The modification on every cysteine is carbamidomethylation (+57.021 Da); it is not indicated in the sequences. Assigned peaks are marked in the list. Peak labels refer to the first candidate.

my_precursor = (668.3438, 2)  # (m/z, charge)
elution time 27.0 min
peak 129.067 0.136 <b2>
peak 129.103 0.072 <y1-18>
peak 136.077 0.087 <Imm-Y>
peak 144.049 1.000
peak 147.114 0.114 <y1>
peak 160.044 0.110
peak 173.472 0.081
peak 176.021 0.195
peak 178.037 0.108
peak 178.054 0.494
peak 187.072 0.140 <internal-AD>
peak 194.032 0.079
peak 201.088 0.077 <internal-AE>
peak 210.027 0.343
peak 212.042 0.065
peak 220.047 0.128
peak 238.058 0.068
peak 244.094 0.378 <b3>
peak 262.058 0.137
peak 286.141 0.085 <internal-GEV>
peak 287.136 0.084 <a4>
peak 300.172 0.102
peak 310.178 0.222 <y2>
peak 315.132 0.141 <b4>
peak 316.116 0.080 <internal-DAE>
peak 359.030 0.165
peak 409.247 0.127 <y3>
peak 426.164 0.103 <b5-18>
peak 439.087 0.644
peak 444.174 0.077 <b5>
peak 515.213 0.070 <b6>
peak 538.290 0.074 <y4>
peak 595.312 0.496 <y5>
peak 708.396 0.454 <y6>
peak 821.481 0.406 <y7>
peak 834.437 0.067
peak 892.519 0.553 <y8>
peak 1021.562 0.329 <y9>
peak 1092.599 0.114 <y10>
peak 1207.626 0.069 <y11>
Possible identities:
#1 GADAEALLGEVYK (very high)
Formula: C59H94N14O21; Calculated monoisotopic mass: 1334.6718 Da; Share of listed intensity explained: 54%; Bond coverage: 11 of 12

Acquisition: Biological source: Candidatus Kuenenia stuttgartensis. Sample details: run type: fraction series; strain: CSTR1; material: cell extract; extract: size exclusion fraction F18 (0.5 mL); fraction: F18. The proteins underwent trypsin digestion. Acquired on Orbitrap Fusion with HCD.